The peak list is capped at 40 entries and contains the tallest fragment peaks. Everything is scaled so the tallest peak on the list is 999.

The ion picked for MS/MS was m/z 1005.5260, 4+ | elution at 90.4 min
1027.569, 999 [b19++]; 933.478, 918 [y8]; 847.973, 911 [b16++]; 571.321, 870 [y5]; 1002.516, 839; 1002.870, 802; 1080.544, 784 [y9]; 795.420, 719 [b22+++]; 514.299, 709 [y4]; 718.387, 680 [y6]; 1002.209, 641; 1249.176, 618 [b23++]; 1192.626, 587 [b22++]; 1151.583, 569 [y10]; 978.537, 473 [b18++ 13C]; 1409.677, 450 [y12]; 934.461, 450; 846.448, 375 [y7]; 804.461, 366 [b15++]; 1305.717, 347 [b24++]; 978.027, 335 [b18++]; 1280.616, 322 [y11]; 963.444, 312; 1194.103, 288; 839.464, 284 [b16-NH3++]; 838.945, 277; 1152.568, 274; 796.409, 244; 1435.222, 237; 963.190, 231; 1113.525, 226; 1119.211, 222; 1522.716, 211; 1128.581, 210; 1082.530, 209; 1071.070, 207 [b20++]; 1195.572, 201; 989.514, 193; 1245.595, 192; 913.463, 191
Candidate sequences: {"VRFATHAAALSVRNLSPYVSNELLEEAFSQFGPIER": 0.90}
Modified residues: none; Elemental formula: C181H280N50O54; Calculated mass: 4018.0701 Da; Explained intensity: 64%; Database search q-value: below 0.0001; Organism: Mus musculus; Measured neutral mass: 4018.075 Da

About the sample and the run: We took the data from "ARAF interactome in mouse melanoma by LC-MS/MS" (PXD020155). organism=Mus musculus. Conditions of this sample: strain: NRAS-mutated mouse melanoma cells; material: cultured melanoma cells; medium: HAM F-12 with 10% fetal bovine serum; extract: anti-ARAF immunoprecipitation, on-bead tryptic digest. The digesting enzyme was trypsin. Acquired on Q Exactive HF-X with HCD.